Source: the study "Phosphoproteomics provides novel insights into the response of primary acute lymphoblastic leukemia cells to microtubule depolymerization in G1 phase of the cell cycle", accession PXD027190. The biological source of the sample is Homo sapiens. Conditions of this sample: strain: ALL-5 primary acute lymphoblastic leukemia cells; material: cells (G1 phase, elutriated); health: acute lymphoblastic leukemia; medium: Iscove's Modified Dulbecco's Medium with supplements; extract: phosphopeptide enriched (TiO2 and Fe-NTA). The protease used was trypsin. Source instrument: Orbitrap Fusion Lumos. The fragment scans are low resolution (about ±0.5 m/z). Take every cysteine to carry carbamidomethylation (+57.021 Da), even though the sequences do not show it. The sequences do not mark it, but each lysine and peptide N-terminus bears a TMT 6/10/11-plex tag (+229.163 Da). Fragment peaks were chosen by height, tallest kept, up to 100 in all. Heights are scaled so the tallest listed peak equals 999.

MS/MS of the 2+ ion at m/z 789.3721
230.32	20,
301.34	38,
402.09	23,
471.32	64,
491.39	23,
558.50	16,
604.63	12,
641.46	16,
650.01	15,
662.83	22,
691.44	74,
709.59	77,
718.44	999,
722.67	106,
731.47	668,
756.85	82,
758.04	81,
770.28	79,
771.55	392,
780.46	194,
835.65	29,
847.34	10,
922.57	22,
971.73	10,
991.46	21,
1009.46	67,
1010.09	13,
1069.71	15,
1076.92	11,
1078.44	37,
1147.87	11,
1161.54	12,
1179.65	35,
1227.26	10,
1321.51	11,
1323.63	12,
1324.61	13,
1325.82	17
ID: ATS[Phospho]SSSGSLSATGR
Confidence: 85%
Other possibilities: ATSS[Phospho]SSGSLSATGR [10%]
The site of the modification is ambiguous.
Chemical formula: C56[13C]4H106N18[15N]O28P; Error: -0.0 ppm; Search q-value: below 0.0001; Source protein: Lamin-B2 (LMNB2, Q03252); Observed mass: 1576.730 Da; Stretches of unproven order: T2-S3, S6-G7, S8-L9, S10-R14
Peak labels for the leading candidate:
  731.47 y8-NH3
  780.46 prec-H2O²⁺
  691.44 y7
  1009.46 y11
  471.32 b3-H3PO4
  301.34 b1
  1179.65 y13-H3PO4
  835.65 y9
  491.39 y5
  922.57 y10
  991.46 y11-H2O
  558.50 b4-H3PO4